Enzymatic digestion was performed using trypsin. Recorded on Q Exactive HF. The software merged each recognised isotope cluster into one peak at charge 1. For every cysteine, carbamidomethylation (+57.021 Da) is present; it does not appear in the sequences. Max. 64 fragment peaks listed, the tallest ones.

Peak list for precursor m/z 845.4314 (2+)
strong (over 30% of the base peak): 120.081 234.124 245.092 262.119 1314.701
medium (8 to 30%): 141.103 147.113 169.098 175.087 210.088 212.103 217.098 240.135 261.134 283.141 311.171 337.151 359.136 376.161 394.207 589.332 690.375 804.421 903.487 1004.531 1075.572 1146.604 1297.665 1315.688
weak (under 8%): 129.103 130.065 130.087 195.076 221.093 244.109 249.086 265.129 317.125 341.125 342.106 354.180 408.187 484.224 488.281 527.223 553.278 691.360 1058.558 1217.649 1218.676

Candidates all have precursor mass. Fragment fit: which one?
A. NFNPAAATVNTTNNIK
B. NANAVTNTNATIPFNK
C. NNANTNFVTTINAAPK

(A)

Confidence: 99%
Annotation: 262.119 is b_2, 234.124 is a_2, 120.081 is imm F, 245.092 is b_2-NH3, 1314.701 is y_13, 169.098 is PA internal, 1075.572 is y_10, 1146.604 is y_11, 240.135 is PAA internal, 804.421 is y_7, 1004.531 is y_9, 376.161 is b_3, 212.103 is NP internal, 147.113 is y_1, 141.103 is PA-CO internal, 359.136 is b_3-NH3, 903.487 is y_8, 283.141 is NPA internal, 311.171 is PAAA internal, 690.375 is y_6, 589.332 is y_5, 1297.665 is y_13-NH3, 129.103 is y_1-H2O, 488.281 is y_4, 1217.649 is y_12, 244.109 is b_2-H2O, 527.223 is b_5-NH3, 1058.558 is y_10-NH3, 130.087 is y_1-NH3